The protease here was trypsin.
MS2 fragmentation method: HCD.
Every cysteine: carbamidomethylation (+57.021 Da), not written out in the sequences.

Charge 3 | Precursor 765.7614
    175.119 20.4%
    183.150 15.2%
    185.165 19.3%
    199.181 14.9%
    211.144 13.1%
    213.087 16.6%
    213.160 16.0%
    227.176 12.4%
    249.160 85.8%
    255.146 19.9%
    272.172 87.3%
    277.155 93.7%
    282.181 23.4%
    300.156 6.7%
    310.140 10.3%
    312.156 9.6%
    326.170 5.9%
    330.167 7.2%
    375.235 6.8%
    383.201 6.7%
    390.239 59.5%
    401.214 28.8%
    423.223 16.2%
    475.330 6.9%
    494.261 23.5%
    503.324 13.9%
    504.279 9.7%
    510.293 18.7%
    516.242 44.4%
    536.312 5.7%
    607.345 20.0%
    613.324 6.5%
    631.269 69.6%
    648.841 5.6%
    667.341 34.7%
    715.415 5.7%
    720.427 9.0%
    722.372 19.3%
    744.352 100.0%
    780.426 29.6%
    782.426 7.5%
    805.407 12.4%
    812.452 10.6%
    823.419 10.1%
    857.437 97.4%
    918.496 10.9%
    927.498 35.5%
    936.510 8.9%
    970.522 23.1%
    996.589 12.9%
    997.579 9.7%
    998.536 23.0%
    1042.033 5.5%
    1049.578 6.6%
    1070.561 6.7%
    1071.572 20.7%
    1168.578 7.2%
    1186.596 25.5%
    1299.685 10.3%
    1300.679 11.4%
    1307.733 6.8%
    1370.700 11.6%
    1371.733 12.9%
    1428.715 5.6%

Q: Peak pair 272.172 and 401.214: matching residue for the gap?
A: The residue mass of glutamate (E) is 129.043, which matches the gap of 129.042.

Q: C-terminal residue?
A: Arginine, i.e. R.

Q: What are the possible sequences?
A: YIILPDPLALDTLLIDDEPR - 0.90

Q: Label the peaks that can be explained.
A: 175.12 y(1); 272.17 y(2); 401.21 y(3); 516.24 y(4); 631.27 y(5); 744.35 y(6); 857.44 y(7); 970.52 y(8); 1071.57 y(9); 1186.60 y(10); 1299.69 y(11); 277.16 b(2); 390.24 b(3); 503.32 b(4); 812.45 b(7); 255.15 y(2)-NH3; 383.20 y(3)-H2O; 1168.58 y(10)-H2O; 1307.73 b(12)-H2O; 249.16 a(2); 475.33 a(4); 183.15 LP-CO internal; 199.18 II-CO internal; 211.14 LP internal; 213.09 PD internal; 227.18 II internal; 282.18 PLA internal; 300.16 ALD internal; 310.14 PDP internal; 312.16 LDT-H2O internal; 326.17 LPD internal; 330.17 LDT internal; 423.22 LPDP internal; 494.26 PDPLA internal; 510.29 PLALD internal; 607.35 PDPLAL internal; 1300.68 y(11) M+1

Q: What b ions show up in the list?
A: b2, b3, b4 and b7.

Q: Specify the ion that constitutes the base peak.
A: The peak at m/z 744.352 is assigned to y(6), which represents the last 6 residues (IDDEPR), charge 1+.

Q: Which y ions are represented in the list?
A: y1, y2, y3, y4, y5, y6, y7, y8, y9, y10 and y11.

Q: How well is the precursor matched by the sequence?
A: Computed m/z 765.7543, giving +9.3 ppm error.